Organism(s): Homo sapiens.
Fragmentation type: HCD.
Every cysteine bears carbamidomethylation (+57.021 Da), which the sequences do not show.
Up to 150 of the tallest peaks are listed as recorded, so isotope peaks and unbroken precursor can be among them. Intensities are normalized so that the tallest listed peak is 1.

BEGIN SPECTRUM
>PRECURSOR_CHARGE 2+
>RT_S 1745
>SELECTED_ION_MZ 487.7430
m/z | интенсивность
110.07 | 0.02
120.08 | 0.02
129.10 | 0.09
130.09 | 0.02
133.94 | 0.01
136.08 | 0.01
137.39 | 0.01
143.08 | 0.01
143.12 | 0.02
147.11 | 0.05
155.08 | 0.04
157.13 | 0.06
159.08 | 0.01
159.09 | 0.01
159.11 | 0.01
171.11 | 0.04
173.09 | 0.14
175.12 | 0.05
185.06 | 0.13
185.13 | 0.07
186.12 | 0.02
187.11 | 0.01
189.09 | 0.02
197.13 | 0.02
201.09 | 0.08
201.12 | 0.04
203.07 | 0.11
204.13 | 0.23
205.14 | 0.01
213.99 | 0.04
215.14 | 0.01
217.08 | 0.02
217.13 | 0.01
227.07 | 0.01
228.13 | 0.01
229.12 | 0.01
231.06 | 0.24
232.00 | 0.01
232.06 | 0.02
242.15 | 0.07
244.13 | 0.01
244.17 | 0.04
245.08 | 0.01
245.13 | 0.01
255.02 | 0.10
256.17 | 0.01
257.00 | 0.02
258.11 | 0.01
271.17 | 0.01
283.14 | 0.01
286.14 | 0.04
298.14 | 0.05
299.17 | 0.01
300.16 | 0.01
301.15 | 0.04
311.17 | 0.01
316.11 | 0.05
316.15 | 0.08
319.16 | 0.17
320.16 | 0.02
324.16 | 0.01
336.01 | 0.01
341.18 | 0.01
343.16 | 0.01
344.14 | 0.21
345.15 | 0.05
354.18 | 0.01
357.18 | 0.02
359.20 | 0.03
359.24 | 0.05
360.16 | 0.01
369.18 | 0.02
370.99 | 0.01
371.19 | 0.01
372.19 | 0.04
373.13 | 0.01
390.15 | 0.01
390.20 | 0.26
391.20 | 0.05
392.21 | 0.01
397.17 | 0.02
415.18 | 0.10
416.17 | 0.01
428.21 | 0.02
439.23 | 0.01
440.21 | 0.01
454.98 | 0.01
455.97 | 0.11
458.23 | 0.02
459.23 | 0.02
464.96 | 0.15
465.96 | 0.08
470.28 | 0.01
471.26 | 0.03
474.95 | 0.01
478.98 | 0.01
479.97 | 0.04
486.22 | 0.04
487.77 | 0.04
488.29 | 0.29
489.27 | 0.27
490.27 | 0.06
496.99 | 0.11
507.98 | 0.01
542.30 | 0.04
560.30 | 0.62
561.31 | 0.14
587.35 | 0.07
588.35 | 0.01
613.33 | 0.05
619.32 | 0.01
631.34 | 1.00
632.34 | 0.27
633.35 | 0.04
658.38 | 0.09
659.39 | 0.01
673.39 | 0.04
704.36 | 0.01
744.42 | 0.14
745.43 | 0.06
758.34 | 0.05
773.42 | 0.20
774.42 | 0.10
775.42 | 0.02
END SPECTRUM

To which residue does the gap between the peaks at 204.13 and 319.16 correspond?
The residue mass of aspartate (D) is 115.03, which matches the gap of 115.03.

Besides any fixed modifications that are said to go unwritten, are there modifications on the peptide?
No, nothing to report.

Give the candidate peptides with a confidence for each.
#1 DDIAAVADGK 0.99

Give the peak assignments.
631.34 [y7] | 560.30 [y6] | 632.34 [y7 M+1] | 390.20 [y4] | 231.06 [b2] | 204.13 [y2] | 344.14 [b3] | 319.16 [y3] | 561.31 [y6 M+1] | 744.42 [y8] | 203.07 [a2] | 415.18 [b4] | 129.10 [y1-18] | 316.15 [a3] | 185.13 [IA internal] | 242.15 [AAV internal] | 157.13 [IA-28 internal] | 745.43 [y8 M+1] | 147.11 [y1] | 613.33 [y7-18] | 391.20 [y4 M+1] | 345.15 [b3 M+1] | 633.35 [y7 M+2] | 201.12 [DI-28 internal] | 286.14 [VAD internal] | 171.11 [AV internal] | 372.19 [y4-18] | 301.15 [y3-18] | 542.30 [y6-18] | 471.26 [y5-18] | 357.18 [AVAD internal] | 143.12 [AV-28 internal] | 232.06 [b2 M+1] | 186.12 [y2-18] | 320.16 [y3 M+1] | 397.17 [b4-18] | 130.09 [y1-17] | 205.14 [y2 M+1] | 256.17 [IAA internal] | 187.11 [y2-17] | 343.16 [VADG internal] | 229.12 [DI internal] | 300.16 [DIA internal] | 143.08 [AA internal] | 371.19 [DIAA internal] | 392.21 [y4 M+2]

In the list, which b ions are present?
b2, b3 and b4.